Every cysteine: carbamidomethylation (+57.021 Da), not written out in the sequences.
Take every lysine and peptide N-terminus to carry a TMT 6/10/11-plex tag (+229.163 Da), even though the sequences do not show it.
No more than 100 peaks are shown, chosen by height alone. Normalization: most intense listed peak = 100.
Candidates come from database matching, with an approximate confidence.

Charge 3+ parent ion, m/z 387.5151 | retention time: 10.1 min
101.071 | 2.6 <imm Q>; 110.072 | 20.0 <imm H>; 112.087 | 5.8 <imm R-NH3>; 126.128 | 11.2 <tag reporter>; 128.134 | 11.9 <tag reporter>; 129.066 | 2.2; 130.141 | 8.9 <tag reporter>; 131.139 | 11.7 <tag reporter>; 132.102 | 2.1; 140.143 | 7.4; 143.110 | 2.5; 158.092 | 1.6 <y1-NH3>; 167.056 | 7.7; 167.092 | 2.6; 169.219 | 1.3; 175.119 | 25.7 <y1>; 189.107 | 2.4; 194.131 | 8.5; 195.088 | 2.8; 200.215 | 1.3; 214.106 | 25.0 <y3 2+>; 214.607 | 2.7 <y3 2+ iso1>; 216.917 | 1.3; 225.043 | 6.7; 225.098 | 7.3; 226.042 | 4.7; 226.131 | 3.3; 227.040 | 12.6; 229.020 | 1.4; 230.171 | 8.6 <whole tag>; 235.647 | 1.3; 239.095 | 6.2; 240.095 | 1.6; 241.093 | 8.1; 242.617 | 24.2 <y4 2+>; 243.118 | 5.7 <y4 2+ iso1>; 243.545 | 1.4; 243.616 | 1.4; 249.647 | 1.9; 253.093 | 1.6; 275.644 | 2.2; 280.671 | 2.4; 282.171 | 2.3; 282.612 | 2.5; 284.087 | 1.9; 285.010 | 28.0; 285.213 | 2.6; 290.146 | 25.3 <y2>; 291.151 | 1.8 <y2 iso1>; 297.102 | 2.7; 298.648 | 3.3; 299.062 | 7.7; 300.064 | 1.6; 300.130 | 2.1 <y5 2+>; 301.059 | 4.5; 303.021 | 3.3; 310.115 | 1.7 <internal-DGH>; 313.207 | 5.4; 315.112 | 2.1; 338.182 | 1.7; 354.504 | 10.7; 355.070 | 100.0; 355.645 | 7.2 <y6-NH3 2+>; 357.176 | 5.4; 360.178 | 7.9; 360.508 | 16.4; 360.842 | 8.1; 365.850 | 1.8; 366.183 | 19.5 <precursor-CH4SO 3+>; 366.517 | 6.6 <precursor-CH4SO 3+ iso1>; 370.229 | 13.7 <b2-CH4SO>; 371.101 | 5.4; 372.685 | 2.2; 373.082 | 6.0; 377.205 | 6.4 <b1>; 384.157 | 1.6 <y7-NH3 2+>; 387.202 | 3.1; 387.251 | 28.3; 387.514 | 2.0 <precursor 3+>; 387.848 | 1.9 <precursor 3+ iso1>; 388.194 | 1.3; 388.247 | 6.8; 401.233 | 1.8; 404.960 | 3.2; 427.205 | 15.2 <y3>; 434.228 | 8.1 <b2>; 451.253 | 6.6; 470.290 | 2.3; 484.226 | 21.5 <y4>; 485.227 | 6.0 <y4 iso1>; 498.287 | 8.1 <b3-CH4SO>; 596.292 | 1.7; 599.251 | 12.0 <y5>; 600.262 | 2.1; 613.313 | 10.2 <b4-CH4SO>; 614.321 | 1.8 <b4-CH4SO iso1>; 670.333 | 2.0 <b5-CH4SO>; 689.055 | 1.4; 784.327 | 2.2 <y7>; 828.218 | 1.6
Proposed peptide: M(+15.99)GQDGHDR (prob. 0.99)
PTMs: oxidation on M1 | Share of listed intensity explained: 46% | Cleavages seen: 7 of 7 | Source protein: Methylmalonyl-CoA mutase, mitochondrial (Mmut, P16332) | Protein positions: 620-627 | Neutral mass: 1159.523 Da

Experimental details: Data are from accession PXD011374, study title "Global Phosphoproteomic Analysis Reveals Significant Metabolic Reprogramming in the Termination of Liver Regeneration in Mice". The sample was sourced from Mus musculus. Sample conditions: material: liver; extract: phosphopeptides (IMAC enrichment). Enzymatic digestion was performed using trypsin. Spectra from Q Exactive Plus, fragmentation method HCD.